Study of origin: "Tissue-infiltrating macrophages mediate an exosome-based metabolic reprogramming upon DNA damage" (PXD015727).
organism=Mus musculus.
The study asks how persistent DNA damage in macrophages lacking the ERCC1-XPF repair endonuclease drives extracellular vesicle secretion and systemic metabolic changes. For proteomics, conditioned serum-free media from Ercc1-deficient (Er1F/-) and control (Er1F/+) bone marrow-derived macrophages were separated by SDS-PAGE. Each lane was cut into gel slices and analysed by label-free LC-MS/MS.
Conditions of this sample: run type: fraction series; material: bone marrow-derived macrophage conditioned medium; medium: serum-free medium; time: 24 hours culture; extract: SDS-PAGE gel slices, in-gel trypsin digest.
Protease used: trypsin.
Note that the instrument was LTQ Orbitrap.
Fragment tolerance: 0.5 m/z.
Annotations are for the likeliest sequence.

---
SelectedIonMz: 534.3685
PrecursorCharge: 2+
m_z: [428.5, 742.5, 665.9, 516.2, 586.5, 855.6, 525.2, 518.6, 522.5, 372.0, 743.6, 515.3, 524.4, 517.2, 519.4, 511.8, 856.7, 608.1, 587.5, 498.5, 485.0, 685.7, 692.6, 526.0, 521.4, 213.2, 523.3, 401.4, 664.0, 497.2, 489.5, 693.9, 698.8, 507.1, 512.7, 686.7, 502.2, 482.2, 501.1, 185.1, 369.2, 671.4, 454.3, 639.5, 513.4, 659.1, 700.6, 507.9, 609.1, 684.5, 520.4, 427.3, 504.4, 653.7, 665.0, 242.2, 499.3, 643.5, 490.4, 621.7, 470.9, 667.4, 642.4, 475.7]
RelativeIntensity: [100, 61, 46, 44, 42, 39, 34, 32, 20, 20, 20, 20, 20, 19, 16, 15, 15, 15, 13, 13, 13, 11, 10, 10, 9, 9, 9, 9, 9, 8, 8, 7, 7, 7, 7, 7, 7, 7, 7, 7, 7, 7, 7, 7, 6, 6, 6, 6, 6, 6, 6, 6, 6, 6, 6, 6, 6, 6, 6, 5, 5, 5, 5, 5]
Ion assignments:
| m/z | ion |
|---|---|
| 401.4 | y3 |
| 586.5 | y5 |
| 685.7 | y6 |
| 742.5 | y7 |
| 372.0 | y7 2+ |
| 855.6 | y8 |
| 428.5 | y8 2+ |
| 485.0 | y9 2+ |
| 213.2 | b2 |
| 667.4 | b7 |
| 521.4 | b6-H2O |
| 185.1 | a2 |
| 639.5 | a7 |
| 525.2 | parent-H2O 2+ |
| 587.5 | y5 iso1 |
| 743.6 | y7 iso1 |
| 856.7 | y8 iso1 |
Suggested sequence: VLIGVGKLLR
Confidence: 99%
Competing matches: none
Mods: none
Formula: C50H94N14O11
Theoretical neutral mass: 1066.7226 Da
Mass error: -0.2 ppm
Explained intensity: 45%
Species: Mus musculus
Neutral mass: 1066.722 Da